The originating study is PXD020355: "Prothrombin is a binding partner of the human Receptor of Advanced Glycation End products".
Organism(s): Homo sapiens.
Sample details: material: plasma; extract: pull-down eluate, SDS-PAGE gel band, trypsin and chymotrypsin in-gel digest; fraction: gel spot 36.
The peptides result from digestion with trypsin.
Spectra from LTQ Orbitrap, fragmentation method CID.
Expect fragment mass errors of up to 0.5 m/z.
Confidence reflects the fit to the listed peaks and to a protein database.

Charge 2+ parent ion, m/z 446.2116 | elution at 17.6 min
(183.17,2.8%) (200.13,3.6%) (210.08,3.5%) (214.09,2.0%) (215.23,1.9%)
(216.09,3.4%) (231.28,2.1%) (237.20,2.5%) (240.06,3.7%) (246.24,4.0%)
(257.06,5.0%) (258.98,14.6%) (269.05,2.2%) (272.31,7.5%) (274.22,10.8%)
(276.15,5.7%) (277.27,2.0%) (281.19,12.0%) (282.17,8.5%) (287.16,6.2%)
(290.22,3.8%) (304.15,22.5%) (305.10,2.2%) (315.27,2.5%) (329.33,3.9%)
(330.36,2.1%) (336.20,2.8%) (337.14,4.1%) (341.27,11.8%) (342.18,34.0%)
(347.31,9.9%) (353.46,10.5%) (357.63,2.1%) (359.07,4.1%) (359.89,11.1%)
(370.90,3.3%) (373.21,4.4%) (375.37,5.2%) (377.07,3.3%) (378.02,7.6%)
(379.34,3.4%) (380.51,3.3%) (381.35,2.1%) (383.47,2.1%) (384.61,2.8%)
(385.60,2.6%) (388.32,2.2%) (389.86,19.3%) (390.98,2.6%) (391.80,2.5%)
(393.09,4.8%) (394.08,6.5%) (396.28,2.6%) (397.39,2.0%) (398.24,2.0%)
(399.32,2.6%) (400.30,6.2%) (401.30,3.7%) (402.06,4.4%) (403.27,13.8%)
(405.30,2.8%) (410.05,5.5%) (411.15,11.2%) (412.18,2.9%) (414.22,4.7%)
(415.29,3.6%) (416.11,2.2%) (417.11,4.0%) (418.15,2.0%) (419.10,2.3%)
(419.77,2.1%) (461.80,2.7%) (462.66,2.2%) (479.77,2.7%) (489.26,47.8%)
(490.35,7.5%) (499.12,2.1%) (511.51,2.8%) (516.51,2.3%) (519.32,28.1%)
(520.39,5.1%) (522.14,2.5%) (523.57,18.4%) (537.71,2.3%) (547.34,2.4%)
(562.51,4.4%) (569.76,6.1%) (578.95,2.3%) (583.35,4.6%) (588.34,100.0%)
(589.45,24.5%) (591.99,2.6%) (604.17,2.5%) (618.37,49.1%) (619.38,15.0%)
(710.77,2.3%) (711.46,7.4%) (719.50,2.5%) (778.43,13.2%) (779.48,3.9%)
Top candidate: GDTESQVR
Chance of being right: 95%
Mods: none | Elemental formula: C34H58N12O16 | Error: -0.8 ppm | Bonds covered: 2 of 7 | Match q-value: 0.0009 | Protein match: Cartilage oligomeric matrix protein (COMP, P49747) | Location: 658-665 | Organism: Homo sapiens | Order taken from the database: G1-D2, T3-E4, S5-R8
Assigned peaks: a3 (246.24), b3 or y2 (274.22), b4 (403.27), y4 (489.26), y5 or b6 (618.37), y6 (719.50)